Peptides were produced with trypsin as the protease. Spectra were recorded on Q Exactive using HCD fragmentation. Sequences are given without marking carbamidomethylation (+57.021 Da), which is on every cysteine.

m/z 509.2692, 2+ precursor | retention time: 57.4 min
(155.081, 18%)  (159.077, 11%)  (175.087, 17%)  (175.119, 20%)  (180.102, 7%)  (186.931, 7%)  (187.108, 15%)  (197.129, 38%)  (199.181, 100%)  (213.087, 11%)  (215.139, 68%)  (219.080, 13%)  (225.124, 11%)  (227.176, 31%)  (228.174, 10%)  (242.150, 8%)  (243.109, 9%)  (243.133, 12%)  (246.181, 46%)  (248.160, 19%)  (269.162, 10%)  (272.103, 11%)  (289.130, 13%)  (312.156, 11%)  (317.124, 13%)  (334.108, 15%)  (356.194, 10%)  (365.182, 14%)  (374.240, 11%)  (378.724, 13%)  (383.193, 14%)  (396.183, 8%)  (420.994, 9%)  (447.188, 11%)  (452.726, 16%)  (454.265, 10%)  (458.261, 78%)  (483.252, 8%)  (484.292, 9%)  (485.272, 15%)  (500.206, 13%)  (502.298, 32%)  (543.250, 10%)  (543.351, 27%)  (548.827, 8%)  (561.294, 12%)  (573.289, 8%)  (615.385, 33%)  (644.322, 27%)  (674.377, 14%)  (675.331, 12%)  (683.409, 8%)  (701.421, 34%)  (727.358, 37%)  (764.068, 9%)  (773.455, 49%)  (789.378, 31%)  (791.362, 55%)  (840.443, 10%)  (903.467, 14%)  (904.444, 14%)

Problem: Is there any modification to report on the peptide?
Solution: Yes. Mods: oxidation on M3.

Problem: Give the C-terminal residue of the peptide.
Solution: K (lysine).

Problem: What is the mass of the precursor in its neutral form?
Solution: Applying (m/z − 1.00728) × 2 yields 1016.524 Da.

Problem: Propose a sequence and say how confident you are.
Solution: ILM[Oxidation]ADPDVK [very strong]

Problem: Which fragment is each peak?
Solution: 199.18 a2, 227.18 b2, 246.18 y2, 312.16 internal-PDV, 334.11 internal-M[Oxidation]AD, 396.18 y7++, 447.19 internal-LM[Oxidation]AD, 452.73 y8++, 458.26 y4, 573.29 y5, 644.32 y6, 727.36 y7-CH4SO, 791.36 y7, 840.44 y8-CH4SO, 904.44 y8

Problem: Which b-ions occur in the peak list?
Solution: b2.

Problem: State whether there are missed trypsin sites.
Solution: No missed cleavages.